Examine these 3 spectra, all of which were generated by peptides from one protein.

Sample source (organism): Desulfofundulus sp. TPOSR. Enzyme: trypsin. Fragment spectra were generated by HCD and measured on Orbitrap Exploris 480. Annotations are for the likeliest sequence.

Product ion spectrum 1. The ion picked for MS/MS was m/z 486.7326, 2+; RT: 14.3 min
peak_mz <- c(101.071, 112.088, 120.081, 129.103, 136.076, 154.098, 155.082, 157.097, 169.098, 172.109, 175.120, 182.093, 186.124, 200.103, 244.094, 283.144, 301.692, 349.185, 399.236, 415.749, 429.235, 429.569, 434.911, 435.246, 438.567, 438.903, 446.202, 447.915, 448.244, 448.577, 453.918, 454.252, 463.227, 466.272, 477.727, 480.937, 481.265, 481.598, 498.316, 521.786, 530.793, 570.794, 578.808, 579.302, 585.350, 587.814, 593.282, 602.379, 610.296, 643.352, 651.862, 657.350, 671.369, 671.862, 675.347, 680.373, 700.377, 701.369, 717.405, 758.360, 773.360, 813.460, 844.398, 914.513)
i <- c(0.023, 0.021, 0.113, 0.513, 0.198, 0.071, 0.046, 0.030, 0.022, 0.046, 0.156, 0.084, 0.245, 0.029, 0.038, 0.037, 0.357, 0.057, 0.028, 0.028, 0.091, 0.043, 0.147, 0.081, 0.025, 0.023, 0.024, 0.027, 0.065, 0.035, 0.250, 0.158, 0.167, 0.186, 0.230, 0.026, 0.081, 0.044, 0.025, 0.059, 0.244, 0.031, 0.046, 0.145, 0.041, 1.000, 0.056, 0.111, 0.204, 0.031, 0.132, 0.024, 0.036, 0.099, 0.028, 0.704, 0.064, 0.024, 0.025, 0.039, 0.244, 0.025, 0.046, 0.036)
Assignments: 101.071 [a1+]; 112.088 [imm R-NH3]; 120.081 [imm F]; 136.076 [imm Y]; 172.109 [a2+]; 175.120 [y1+]; 182.093 [b2-H2O+]; 200.103 [b2+]; 349.185 [y3+]; 446.202 [y4-NH3+]; 463.227 [y4+]; 477.727 [precursor-H2O++]; 610.296 [y5+]; 773.360 [y6+]; 844.398 [y7+]
Peptide candidates:
#1 QAYFNSSR - 99%

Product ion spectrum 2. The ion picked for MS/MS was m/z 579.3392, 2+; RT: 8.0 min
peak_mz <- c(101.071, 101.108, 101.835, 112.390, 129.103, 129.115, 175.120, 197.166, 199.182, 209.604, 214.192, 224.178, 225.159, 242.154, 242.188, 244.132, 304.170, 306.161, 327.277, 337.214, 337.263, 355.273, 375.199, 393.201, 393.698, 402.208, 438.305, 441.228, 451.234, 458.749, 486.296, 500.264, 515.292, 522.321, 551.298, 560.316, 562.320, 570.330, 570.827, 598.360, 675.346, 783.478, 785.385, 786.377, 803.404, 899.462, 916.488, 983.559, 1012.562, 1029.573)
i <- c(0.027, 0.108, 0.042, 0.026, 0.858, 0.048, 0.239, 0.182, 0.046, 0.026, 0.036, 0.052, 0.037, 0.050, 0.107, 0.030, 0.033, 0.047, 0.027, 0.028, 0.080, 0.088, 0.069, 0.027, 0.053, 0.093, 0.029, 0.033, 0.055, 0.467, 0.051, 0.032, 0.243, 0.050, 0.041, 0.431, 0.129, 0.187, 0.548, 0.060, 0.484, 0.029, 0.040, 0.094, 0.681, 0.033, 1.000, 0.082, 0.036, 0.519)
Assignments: 101.071 [imm Q]; 101.108 [a1+]; 129.115 [imm R]; 175.120 [y1+]; 214.192 [a2+]; 224.178 [b2-H2O+]; 225.159 [b2-NH3+]; 242.154 [internal LQ]; 242.188 [b2+]; 327.277 [a3+]; 337.263 [b3-H2O+]; 355.273 [b3+]; 375.199 [y3+]; 393.201 [y7-H2O++]; 393.698 [y7-NH3++]; 402.208 [y7++]; 458.749 [y8++]; 515.292 [y9++]; 560.316 [y5+]; 570.330 [precursor-H2O++]; 570.827 [precursor-NH3++]; 598.360 [b5+]; 675.346 [y6+]; 783.478 [b7+]; 785.385 [y7-H2O+]; 786.377 [y7-NH3+]; 803.404 [y7+]; 899.462 [y8-NH3+]; 916.488 [y8+]; 983.559 [b9+]; 1029.573 [y9+]
Peptide candidates:
#1 KLLQDGKAER - 99%

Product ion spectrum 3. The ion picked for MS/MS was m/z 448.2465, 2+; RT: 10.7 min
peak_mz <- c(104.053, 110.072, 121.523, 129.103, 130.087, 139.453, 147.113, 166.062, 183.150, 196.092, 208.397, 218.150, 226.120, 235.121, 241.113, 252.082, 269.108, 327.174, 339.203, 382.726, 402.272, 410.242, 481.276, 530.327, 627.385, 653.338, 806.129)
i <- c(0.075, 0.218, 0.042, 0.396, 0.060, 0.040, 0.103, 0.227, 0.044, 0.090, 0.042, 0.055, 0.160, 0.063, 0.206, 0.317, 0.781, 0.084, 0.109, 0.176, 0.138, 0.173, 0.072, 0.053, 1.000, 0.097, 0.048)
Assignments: 104.053 [imm M]; 110.072 [imm H]; 129.103 [y1-H2O+]; 130.087 [y1-NH3+]; 147.113 [y1+]; 218.150 [y2+]; 226.120 [internal PQ]; 235.121 [internal HP]; 241.113 [a2+]; 269.108 [b2+]; 339.203 [internal PQL]; 382.726 [y7++]; 402.272 [y4+]; 410.242 [internal PQLA]; 481.276 [internal PQLAA]; 530.327 [y5+]; 627.385 [y6+]
Peptide candidates:
#1 MHPQLAAK - 99%

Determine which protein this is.
Cyclic nucleotide-binding domain-containing protein (SAMN02745219_00165, A0A1M6AJ54, Desulfofundulus thermosubterraneus).

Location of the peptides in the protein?
MHPQLAAK (96-103), KLLQDGKAER (199-208), QAYFNSSR (279-286).

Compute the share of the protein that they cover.
Of the 363 residues in the protein, the peptides cover 26, or 7%.